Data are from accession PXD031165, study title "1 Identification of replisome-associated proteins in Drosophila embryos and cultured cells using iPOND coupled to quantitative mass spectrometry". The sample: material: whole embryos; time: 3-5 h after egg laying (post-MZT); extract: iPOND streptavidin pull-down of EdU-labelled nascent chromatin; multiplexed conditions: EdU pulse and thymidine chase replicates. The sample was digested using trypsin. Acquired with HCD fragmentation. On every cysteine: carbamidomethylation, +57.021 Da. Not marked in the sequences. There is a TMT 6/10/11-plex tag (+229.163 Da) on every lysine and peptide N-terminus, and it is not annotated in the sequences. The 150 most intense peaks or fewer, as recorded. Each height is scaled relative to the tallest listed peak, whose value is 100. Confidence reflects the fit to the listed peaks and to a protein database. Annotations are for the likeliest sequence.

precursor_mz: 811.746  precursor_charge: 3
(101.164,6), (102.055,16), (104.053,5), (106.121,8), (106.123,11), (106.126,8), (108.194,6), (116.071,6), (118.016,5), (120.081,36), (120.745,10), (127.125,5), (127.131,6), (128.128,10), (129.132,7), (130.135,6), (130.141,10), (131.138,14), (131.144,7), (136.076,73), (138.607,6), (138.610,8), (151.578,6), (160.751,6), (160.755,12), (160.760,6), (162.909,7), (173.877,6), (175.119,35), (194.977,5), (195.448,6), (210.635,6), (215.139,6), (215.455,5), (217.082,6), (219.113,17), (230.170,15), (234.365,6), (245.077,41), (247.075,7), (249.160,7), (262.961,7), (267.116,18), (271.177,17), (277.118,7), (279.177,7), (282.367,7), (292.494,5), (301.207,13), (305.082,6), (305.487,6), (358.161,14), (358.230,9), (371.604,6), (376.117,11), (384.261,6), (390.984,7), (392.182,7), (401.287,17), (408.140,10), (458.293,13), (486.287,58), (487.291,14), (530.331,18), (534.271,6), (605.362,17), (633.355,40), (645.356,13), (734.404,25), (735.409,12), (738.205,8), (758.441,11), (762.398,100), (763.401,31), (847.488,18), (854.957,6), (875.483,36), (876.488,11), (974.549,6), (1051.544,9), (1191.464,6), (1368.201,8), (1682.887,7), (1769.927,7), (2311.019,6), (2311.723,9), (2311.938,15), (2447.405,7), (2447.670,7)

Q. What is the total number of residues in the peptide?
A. It has 18 residues.

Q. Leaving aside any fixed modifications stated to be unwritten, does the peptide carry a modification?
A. No modifications to list.

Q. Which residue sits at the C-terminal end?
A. R, that is, arginine.

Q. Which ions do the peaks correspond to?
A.
175.12	y1
401.29	y3
530.33	y4
645.36	y5
758.44	y6
301.21	b1
358.23	b2
486.29	b3
633.36	b4
762.40	b5
875.48	b6
974.55	b7
271.18	y2-NH3
384.26	y3-NH3
458.29	a3
605.36	a4
734.40	a5
847.49	a6
217.08	int. DE-CO
245.08	int. DE
247.08	int. MD
277.12	int. FE
358.16	int. IDE
376.12	int. MDE
392.18	int. YID
408.14	int. DEY
102.06	imm(E)
104.05	imm(M)
120.08	imm(F)
136.08	imm(Y)
230.17	cleaved tag
127.13	reporter ion
127.13	reporter ion
128.13	reporter ion
129.13	reporter ion
130.14	reporter ion
130.14	reporter ion
131.14	reporter ion
131.14	reporter ion
487.29	b3 M+1
735.41	a5 M+1
763.40	b5 M+1
876.49	b6 M+1

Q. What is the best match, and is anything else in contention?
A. AGQFEIVYMDEYIDELLR
Probability: 99%
Also possible: none found

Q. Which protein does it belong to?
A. Pre-mRNA-splicing factor 38 (Prp38, Q7JVL3), residues 136 to 153.

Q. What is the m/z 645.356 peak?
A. The m/z 645.356 peak is y5, meaning the last 5 residues (DELLR), charge 1+.

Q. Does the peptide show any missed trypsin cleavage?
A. Zero.

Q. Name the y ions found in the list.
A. y1, y3, y4, y5 and y6.